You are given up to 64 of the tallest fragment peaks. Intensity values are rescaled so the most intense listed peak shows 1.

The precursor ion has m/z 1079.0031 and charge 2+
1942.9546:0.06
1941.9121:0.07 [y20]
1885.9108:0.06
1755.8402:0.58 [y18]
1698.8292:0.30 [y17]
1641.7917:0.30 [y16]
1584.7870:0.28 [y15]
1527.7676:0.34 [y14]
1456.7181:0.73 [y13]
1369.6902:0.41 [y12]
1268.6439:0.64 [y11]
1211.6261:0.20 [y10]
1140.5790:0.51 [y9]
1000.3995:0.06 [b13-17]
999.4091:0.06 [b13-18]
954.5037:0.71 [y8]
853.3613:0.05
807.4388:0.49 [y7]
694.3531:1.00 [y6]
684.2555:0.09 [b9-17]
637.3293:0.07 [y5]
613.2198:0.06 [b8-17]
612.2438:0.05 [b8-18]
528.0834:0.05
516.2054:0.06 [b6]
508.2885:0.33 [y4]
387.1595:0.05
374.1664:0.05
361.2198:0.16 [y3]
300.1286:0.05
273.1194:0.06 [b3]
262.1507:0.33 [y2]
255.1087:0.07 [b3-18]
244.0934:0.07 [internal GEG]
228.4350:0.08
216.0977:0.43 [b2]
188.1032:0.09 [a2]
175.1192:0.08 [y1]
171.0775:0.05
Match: NTGEGGGGASTGAWFIGEFVSR
Confidence: 99%
Also possible: none close
Elemental formula: C94H137N27O32 | Theoretical neutral mass: 2155.9923 Da | Error: -0.3 ppm | Share of listed intensity explained: 94% | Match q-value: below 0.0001 | Source protein: Probable cytosol aminopeptidase (pepA, A0A0H3C759) | Protein positions: 464-485 | Organism: Caulobacter vibrioides | Residues the ladder does not order: N1-T2

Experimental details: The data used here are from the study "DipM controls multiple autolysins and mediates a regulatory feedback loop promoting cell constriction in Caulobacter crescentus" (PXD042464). Derived from Caulobacter vibrioides. Recorded for this sample: strain: NA1000 derivative; material: cells; extract: anti-FLAG co-immunoprecipitation after formaldehyde crosslinking. Enzyme: trypsin. The instrument was Q Exactive Plus, and the fragmentation method was HCD.